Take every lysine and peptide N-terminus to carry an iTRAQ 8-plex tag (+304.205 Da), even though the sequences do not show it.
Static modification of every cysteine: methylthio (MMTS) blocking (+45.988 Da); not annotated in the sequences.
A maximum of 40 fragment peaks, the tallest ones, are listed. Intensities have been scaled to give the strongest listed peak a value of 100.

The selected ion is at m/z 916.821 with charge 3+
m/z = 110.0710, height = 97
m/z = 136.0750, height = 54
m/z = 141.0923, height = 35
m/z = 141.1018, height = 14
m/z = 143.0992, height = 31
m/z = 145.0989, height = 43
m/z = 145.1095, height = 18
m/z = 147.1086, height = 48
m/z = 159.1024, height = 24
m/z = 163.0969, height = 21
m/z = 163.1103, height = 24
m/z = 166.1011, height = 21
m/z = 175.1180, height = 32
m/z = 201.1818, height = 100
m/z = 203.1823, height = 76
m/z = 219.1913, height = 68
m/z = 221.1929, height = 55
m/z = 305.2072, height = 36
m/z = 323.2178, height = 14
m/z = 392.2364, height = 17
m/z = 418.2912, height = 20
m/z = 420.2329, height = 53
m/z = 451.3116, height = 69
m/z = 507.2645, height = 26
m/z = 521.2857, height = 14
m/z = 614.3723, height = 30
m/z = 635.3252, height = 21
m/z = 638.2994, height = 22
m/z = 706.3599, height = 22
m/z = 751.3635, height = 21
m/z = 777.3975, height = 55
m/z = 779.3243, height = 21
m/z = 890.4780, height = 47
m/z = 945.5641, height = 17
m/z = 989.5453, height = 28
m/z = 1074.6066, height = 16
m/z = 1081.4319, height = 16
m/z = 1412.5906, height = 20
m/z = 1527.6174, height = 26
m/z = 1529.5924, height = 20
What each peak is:
H immonium 110.0710
y1 451.3116
b5 777.3975
Y immonium 136.0750
b6 890.4780
cleaved tag 305.2072
y2 614.3723
b7 989.5453
b4 706.3599
b3 635.3252
y5 945.5641
b1 392.2364
y6 1074.6066
b2 521.2857
Leading candidate: SENAALVGSAM[Oxidation]HSVEFALYK (confidence 0.98)
Mods: oxidation on M11
Molecular formula: C108[13C]14H194N30[15N]2O37S
Explained intensity: 37%
Bonds covered: 11 of 19
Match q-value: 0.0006
Measured neutral mass: 2747.441 Da
Order not shown by the fragments: G8-V14, F16-L18

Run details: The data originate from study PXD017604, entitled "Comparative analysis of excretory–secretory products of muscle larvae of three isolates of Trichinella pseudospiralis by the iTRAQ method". The sample originates from Trichinella pseudospiralis. Excretory-secretory products of muscle larvae from three geographic isolates of Trichinella pseudospiralis (Russia, USA, Australia) were compared by iTRAQ-based quantitative proteomics. Each isolate was labelled with two iTRAQ channels, and all six were pooled, so every run holds all isolates. ES proteins digested enzymatically, labelled with iTRAQ (113/117 USA, 114/118 AUS, 115/119 RUS), pooled and fractionated; LC-MS/MS on Q Exactive. Sample conditions: material: excretory-secretory products of muscle larvae; time: muscle larva stage; isolates mixed: USA, Australia, Russia (2 channels each). The enzyme used for digestion was trypsin. Spectra from Q Exactive.